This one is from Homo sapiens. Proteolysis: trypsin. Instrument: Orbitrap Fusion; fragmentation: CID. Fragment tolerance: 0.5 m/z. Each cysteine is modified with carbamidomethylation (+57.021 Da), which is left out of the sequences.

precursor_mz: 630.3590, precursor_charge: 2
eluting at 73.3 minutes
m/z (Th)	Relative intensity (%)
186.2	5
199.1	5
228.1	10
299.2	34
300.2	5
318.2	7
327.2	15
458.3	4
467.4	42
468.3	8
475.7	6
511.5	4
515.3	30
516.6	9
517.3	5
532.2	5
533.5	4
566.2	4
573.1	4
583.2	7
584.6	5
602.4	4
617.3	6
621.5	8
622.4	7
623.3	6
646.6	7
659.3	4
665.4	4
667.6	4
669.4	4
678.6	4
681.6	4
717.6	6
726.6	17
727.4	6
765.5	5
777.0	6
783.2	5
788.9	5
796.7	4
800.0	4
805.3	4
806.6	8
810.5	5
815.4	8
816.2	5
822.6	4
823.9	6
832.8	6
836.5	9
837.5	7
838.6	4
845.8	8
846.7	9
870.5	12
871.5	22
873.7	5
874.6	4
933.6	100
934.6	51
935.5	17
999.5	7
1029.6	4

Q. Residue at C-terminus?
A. It is arginine (R).

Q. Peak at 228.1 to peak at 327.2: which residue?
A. The spacing comes out at 99.1. That corresponds to valine (V), residue mass 99.1.

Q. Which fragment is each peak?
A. 515.3 y4 | 836.5 y7 +GTY | 933.6 y8 +P | 467.4 y8^2+ | 228.1 b3 +LGG | 327.2 b4 +V | 299.2 a4 | 621.5 prec-H2O^2+ | 934.6 y8 M+1

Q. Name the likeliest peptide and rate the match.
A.
- LGGVPGTYQLVR: 0.99

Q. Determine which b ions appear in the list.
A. b3 and b4.